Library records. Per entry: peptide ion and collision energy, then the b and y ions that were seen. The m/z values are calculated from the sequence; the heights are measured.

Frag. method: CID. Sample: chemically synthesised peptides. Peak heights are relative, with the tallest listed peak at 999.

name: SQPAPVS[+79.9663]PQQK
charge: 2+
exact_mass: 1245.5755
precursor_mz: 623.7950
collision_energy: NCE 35
ions:
  216.098: 80  # b2
  384.188: 60  # b4
  432.205: 40  # y7^2
  467.723: 170  # y8^2
  500.283: 40  # y4
  516.250: 999  # y9^2
  580.309: 30  # b6
  667.281: 30  # y5
  863.402: 180  # y7
  934.439: 20  # y8
  972.419: 30  # b9
  1031.492: 240  # y9
  1100.477: 20  # b10

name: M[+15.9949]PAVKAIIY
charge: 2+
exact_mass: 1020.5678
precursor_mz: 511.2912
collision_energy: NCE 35
ions:
  182.081: 739  # y1
  245.095: 160  # b2
  295.165: 320  # y2
  316.133: 90  # b3
  364.212: 60  # b7^2
  389.247: 20  # y7^2
  408.249: 10  # y3
  415.201: 140  # b4
  420.754: 839  # b8^2
  437.773: 60  # y8^2
  479.286: 549  # y4
  543.296: 20  # b5
  607.381: 140  # y5
  614.333: 40  # b6
  706.450: 170  # y6
  727.417: 440  # b7
  777.487: 260  # y7
  840.501: 999  # b8
  874.540: 50  # y8

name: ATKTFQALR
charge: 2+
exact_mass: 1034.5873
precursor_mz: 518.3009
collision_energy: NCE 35
ions:
  173.092: 20  # b2
  175.119: 160  # y1
  288.203: 40  # y2
  301.187: 100  # b3
  359.240: 120  # y3
  402.235: 160  # b4
  432.259: 959  # y7^2
  482.782: 200  # y8^2
  487.299: 270  # y4
  549.303: 40  # b5
  634.367: 529  # y5
  677.362: 50  # b6
  735.415: 999  # y6
  748.399: 20  # b7
  861.483: 120  # b8
  863.510: 130  # y7